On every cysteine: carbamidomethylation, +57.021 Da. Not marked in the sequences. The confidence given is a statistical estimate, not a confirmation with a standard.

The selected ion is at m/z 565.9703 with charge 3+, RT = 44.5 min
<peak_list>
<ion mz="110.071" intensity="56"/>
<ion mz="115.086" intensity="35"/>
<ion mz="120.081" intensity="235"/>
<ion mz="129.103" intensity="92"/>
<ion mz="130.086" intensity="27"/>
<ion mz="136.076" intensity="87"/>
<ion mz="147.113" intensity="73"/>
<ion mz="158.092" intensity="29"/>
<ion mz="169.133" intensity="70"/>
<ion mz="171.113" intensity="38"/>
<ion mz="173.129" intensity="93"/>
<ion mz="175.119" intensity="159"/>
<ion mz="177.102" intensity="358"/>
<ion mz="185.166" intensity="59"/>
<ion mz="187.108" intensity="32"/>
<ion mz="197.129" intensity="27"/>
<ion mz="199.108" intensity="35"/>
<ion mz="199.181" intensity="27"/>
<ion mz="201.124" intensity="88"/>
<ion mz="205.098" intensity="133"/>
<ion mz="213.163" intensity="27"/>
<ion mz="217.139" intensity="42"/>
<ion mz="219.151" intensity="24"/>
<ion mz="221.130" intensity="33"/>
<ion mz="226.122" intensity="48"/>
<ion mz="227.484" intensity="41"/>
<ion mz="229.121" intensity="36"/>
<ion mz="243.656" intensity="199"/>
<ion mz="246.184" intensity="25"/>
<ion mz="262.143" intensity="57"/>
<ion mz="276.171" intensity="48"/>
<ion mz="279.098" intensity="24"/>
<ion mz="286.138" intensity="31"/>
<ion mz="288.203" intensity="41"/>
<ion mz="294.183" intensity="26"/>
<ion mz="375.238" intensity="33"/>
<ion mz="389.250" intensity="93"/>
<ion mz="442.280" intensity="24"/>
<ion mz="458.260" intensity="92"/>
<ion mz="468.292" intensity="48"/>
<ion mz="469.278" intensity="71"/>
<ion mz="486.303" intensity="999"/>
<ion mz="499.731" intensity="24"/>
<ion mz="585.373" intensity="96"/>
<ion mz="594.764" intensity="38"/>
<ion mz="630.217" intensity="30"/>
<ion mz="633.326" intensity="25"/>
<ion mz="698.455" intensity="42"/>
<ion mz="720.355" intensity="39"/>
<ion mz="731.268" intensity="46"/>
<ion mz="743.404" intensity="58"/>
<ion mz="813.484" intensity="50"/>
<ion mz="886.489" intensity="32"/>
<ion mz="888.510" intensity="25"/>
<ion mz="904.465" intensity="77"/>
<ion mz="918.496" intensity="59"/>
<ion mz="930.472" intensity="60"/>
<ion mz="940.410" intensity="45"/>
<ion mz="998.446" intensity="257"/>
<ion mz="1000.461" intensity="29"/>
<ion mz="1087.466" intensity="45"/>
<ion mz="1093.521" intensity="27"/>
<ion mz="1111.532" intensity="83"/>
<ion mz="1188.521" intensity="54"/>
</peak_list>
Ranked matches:
  FKVEESYDLVPTLR, 0.99
Backbone bonds with an ion: 11 of 13; Taxon: Bos taurus; Measured neutral mass: 1694.889 Da; Residues the ladder does not order: F1-K2
Explained peaks: imm F at 120.081, imm Y at 136.076, y1-NH3 at 158.092, int. VP-CO at 169.133, int. PT-CO at 171.113, y1 at 175.119, int. VP at 197.129, int. PT at 199.108, y4²⁺ at 243.656, b2 at 276.171, int. YD at 279.098, y2 at 288.203, b3 at 375.238, y3 at 389.250, y4-H2O at 468.292, y4-NH3 at 469.278, y4 at 486.303, b8²⁺ at 499.731, y5 at 585.373, b5 at 633.326, y6 at 698.455, b6 at 720.355, y7 at 813.484, b8 at 998.446, b9-H2O at 1093.521, b9 at 1111.532

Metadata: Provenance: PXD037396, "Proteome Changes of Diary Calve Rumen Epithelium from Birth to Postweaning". The sample was sourced from Bos taurus. Sample details: strain: Holstein; material: rumen epithelium. Enzymatic digestion was performed using trypsin. Spectra were recorded on Q Exactive HF using HCD fragmentation.